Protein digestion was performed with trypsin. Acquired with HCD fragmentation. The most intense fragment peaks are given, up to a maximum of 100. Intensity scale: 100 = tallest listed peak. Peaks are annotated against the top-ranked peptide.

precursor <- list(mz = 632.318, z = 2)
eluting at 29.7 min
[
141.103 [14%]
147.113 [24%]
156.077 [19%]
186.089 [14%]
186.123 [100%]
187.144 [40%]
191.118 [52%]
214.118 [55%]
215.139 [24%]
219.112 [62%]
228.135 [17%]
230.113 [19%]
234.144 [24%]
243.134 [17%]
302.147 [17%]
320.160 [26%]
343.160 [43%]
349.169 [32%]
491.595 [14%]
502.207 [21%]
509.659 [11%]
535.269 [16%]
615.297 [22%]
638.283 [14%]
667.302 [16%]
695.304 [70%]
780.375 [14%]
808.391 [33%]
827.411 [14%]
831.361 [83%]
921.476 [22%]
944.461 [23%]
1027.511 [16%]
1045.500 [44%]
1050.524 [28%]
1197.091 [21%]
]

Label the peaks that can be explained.
- y1, 147.113
- y2, 234.144
- y3, 349.169
- y5, 535.269
- y6, 638.283
- y7, 695.304
- y8, 808.391
- y9, 921.476
- y10, 1050.524
- b2, 214.118
- b3, 343.160
- a2, 186.123
- int EL-CO, 215.139
- int EL, 243.134

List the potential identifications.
{"NVELIGCSVDSK": "very likely, 90%"}

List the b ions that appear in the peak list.
b2 and b3.

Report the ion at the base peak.
That's a2 at m/z 186.123, in other words the first 2 residues (NV), charge 1+, minus CO.

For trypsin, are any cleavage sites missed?
No site was missed.

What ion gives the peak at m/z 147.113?
m/z 147.113 is y1: the last residue (K), charge 1+.